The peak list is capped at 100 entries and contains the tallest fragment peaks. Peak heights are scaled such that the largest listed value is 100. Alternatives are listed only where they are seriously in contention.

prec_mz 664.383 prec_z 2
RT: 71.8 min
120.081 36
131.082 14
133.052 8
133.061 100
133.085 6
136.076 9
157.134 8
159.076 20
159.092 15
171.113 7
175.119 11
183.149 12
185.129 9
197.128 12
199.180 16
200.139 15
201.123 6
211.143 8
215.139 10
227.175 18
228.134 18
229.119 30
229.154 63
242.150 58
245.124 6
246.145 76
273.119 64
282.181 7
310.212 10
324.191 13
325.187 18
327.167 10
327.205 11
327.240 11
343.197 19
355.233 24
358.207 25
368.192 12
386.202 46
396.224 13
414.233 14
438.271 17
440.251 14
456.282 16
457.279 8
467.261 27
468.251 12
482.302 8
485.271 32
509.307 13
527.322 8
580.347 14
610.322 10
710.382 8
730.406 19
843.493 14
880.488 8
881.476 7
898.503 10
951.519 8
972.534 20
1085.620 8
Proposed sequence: SANLVAATLGAILN
Estimated confidence: 99%
Mods: none | Monoisotopic mass: 1326.7507 Da | Matched intensity: 63% | Backbone bonds with an ion: 7 of 13 | Protein's organism: Mus musculus | Neutral mass: 1326.751 Da | Peptide ends: one end was not made by the enzyme | Order not fixed by the main ion series: S1-A2, A6-G10, A11-I12
Peak labels:
133.061: y1
246.145: y2
843.493: y9
159.076: b2
273.119: b3
386.202: b4
485.271: b5
898.503: b10
228.134: y2-H2O
229.119: y2-NH3
368.192: b4-H2O
467.261: b5-H2O
610.322: b7-NH3
710.382: b8-H2O
880.488: b10-H2O
881.476: b10-NH3
951.519: b11-H2O
131.082: a2
245.124: a3
358.207: a4
457.279: a5
157.134: internal AI-CO
171.113: internal VA
185.129: internal AI
197.128: internal TL-H2O
199.180: internal IL-CO
215.139: internal TL
227.175: internal IL
242.150: internal VAA
327.205: internal NLV
343.197: internal VAAT
355.233: internal LVAA

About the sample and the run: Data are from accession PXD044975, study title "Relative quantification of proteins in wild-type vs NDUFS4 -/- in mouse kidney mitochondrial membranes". Organism of origin: Mus musculus. Sample details: material: kidney mitochondrial membranes; genotype: Ndufs4 knockout (-/-); health: Leigh syndrome model; time: age 4-5 weeks. Peptides were generated by digestion with trypsin. Spectra from Q Exactive HF, fragmentation method HCD.